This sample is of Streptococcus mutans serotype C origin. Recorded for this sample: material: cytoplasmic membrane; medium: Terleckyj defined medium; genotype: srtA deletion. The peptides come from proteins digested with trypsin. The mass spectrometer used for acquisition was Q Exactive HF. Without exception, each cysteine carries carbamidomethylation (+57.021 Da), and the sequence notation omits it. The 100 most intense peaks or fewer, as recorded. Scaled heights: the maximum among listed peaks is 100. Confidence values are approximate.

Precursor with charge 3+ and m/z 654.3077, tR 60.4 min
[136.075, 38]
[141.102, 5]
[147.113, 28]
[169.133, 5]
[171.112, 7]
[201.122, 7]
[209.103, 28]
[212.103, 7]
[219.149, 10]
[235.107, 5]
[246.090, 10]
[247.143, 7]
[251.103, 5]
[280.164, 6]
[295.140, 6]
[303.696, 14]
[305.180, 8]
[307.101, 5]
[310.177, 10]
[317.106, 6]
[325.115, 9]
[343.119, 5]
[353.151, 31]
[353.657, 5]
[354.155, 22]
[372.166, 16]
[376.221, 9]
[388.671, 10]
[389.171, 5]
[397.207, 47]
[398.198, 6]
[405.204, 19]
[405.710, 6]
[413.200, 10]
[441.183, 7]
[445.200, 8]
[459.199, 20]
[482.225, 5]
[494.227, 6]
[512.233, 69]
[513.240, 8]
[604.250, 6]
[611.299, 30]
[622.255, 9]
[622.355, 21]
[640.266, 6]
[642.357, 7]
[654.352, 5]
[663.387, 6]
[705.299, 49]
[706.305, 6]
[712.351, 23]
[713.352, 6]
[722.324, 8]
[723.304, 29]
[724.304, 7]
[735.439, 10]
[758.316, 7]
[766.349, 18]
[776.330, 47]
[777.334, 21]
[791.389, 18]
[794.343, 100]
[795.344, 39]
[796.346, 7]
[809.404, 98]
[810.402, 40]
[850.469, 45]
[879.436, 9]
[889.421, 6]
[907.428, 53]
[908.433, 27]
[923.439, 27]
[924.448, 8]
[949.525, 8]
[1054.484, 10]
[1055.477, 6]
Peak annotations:
136.075  imm. Y
147.113  y1
201.122  int(TV)
209.103  b2
212.103  int(NP)
235.107  int(AY)
246.090  int(MN)
251.103  int(YS)
310.177  y2
353.151  b6-H2O 2+
372.166  b3
388.671  b7-H2O 2+
389.171  b7-H2O 2+ 13C
397.207  y3
405.204  y7 2+
405.710  y7 2+ 13C
413.200  int(PTVN[+0.9840])
441.183  b4-H2O
459.199  b4
494.227  y4-H2O
512.233  y4
513.240  y4 13C
604.250  b5-H2O
611.299  y5
622.255  b5
705.299  b6-H2O
706.305  b6-H2O 13C
712.351  y6
713.352  y6 13C
723.304  b6
724.304  b6 13C
766.349  a7
776.330  b7-H2O
777.334  b7-H2O 13C
791.389  y7-H2O
794.343  b7
795.344  b7 13C
796.346  b7 13C2
809.404  y7
810.402  y7 13C
879.436  a8
889.421  b8-H2O
907.428  b8
908.433  b8 13C
923.439  y8
924.448  y8 13C
1054.484  y9
Best hit: HAYSYTAIMNPTVN[+0.9840]SYK (confident, 99%)
Modifications: deamidation on N14 | Chemical formula: C88H129N21O28S | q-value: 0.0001 | Protein match: Glutamine synthetase (glnA, A0AAX1K149) | Location: 285-301 | Measured neutral mass: 1959.901 Da